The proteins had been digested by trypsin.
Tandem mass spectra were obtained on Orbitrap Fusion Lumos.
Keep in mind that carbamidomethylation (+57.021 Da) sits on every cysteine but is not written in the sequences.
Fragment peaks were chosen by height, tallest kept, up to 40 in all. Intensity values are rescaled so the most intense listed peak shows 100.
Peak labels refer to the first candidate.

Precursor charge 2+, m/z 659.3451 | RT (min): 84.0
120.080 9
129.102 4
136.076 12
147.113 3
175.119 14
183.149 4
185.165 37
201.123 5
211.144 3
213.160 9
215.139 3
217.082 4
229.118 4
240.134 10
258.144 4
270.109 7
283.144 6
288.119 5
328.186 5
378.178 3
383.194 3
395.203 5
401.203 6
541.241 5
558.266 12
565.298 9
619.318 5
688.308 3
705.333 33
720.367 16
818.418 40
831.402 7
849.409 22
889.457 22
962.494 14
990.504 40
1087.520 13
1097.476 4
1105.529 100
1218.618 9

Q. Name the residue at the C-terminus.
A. R, arginine.

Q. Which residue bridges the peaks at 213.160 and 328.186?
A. The spacing of 115.026 matches aspartate (D), whose residue mass is 115.027.

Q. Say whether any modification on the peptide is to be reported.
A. No, none to report.

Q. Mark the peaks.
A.
m/z 1105.529: y9+
m/z 990.504: y8+
m/z 818.418: y6+
m/z 185.165: a2+
m/z 705.333: y5+
m/z 889.457: y7+
m/z 962.494: b9-H2O+
m/z 175.119: y1+
m/z 1087.520: y9-H2O+
m/z 558.266: y4+
m/z 136.076: immonium Y
m/z 1218.618: y10+
m/z 213.160: b2+
m/z 120.080: immonium F
m/z 270.109: int DTA-H2O
m/z 401.203: y6-NH3++
m/z 201.123: int ID-CO
m/z 328.186: b3+
m/z 288.119: int DTA
m/z 541.241: y4-NH3+
m/z 395.203: y3+
m/z 217.082: int DT
m/z 229.118: int ID
m/z 378.178: y3-NH3+
m/z 688.308: y5-NH3+

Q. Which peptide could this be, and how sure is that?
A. VIDTAIFYGYR (confidence 0.99)